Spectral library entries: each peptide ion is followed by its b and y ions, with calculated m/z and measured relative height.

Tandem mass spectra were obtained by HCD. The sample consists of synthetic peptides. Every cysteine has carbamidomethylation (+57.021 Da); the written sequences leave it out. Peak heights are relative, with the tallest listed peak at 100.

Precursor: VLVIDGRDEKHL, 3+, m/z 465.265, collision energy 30
132.10 10% (y1)
213.16 36% (b2)
269.16 34% (y2)
312.23 3% (b3)
397.26 3% (y3)
399.22 2% (y6++)
427.73 16% (y7++)
485.24 15% (y8++)
541.78 31% (y9++)
591.32 100% (y10++)
647.86 30% (y11++)
854.45 2% (y7)
969.47 8% (y8)
1082.56 3% (y9)

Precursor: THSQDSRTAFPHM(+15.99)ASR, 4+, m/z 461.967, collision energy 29
175.12 5% (y1)
239.11 44% (b2)
262.15 3% (y2)
309.14 3% (y5++)
326.15 3% (b3)
333.19 16% (y3)
357.67 14% (y6++)
426.21 100% (y11+++)
431.21 1% (y7++)
455.88 9% (b12+++)
464.55 2% (y12+++)
466.72 1% (y8++)
480.22 27% (y4)
492.73 12% (b9++)
504.89 3% (b13+++)
507.24 7% (y13+++)
517.25 2% (y9++)
536.25 63% (y14+++)
566.26 27% (b10++)
569.23 35% (b5)
581.94 5% (y15+++)
614.79 8% (b11++)
617.28 7% (y5)
638.81 1% (y11++)
683.32 1% (b12++)
696.33 5% (y12++)
714.34 6% (y6)
803.87 1% (y14++)
1131.52 1% (b10)

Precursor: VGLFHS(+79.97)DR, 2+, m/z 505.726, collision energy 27
157.10 11% (b2)
175.12 21% (y1)
270.18 36% (b3)
290.15 19% (y2)
297.61 15% (y4++)
371.14 46% (y5++)
417.25 5% (b4)
427.68 36% (y6++)
456.19 100% (y7++)
457.14 14% (y3)
554.31 15% (b5)
594.20 20% (y4)
741.27 32% (y5)
836.33 5% (b7)
854.36 8% (y6)
911.38 10% (y7)

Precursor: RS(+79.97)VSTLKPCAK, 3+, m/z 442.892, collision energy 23
147.11 7% (y1)
218.15 2% (y2)
238.12 7% (y4++)
302.17 8% (y5++)
324.11 5% (b2)
358.71 7% (y6++)
378.18 2% (y3)
409.23 7% (y7++)
426.72 1% (b7++)
452.75 5% (y8++)
475.23 100% (y4)
502.28 4% (y9++)
510.21 3% (b4)
555.26 3% (b9++)
590.78 13% (b10++)
603.33 18% (y5)
611.25 5% (b5)
716.41 5% (y6)
724.34 11% (b6)
817.46 1% (y7)
852.43 1% (b7)

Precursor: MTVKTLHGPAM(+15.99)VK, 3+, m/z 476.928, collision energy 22
147.11 7% (y1)
233.10 24% (b2)
281.16 5% (y5++)
309.67 10% (y6++)
332.16 2% (b3)
378.20 14% (y7++)
406.23 44% (b7++)
434.74 27% (y8++)
464.25 3% (y4)
485.26 14% (y9++)
549.31 31% (y10++)
561.31 24% (y5)
592.30 7% (b11++)
598.84 90% (y11++)
618.33 54% (y6)
641.84 7% (b12++)
649.37 100% (y12++)
674.39 5% (b6)
755.39 5% (y7)
811.45 3% (b7)
868.47 3% (y8)
969.52 2% (y9)

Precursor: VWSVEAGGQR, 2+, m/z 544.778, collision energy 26
286.15 35% (b2)
360.20 2% (y3)
373.19 7% (b3)
417.22 10% (y4)
488.26 14% (y5)
495.24 8% (y9++)
601.30 1% (b5)
617.30 25% (y6)
716.37 15% (y7)
786.38 2% (b8)
803.40 100% (y8)
989.48 4% (y9)

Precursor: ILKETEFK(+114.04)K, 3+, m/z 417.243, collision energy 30
147.11 25% (y1)
227.18 19% (b2)
268.66 3% (y3++)
293.18 2% (b5++)
333.18 5% (y4++)
355.27 2% (b3)
357.71 2% (b6++)
389.25 49% (y2)
512.28 100% (y7++)
536.32 55% (y3)
568.82 59% (y8++)
585.36 4% (b5)
665.36 14% (y4)
714.40 4% (b6)
766.41 38% (y5)
861.47 2% (b7)
895.45 61% (y6)
1023.55 4% (y7)